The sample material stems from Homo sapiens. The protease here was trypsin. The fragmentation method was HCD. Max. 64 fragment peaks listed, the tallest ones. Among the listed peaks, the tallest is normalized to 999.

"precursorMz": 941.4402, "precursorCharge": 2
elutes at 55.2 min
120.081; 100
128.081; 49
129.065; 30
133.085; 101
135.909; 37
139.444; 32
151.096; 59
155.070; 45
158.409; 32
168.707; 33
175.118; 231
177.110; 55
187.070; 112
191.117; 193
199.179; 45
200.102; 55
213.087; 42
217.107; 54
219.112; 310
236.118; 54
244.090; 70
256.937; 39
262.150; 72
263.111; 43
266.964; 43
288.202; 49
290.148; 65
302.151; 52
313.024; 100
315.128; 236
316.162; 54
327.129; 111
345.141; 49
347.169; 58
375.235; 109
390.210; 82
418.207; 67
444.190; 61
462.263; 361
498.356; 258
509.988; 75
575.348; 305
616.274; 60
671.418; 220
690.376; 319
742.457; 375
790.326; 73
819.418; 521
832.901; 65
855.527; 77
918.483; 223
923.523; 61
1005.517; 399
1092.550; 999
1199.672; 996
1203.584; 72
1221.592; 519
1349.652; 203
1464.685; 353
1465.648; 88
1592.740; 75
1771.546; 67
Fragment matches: 120.08 -> imm F, 129.07 -> internal-AG, 175.12 -> y1, 187.07 -> internal-AD, 191.12 -> a2, 200.10 -> internal-AGA, 219.11 -> b2, 244.09 -> internal-DQ, 262.15 -> y2, 290.15 -> b3, 315.13 -> internal-ADQ, 327.13 -> internal-QES-H2O, 345.14 -> internal-QES, 347.17 -> b4, 375.24 -> y3, 390.21 -> a5, 418.21 -> b5, 462.26 -> y4, 575.35 -> y5, 690.38 -> y6, 790.33 -> b8, 819.42 -> y7, 918.48 -> y8, 1005.52 -> y9, 1092.55 -> y10, 1203.58 -> y11-H2O, 1221.59 -> y11, 1349.65 -> y12, 1464.69 -> y13, 1592.74 -> y15
Candidate: AFAGADQESSVEDLSLSR, probability 99%
Chemical formula: C78H124N22O32
Precursor mass error: -5.0 ppm
Explained intensity: 65%
Cleavages seen: 16 of 17
Protein: Serine/threonine-protein kinase ULK4 (ULK4, Q96C45)
Protein positions: 283-300
Organism: Homo sapiens
Measured neutral mass: 1880.866 Da
Order not fixed by the main ion series: A1-F2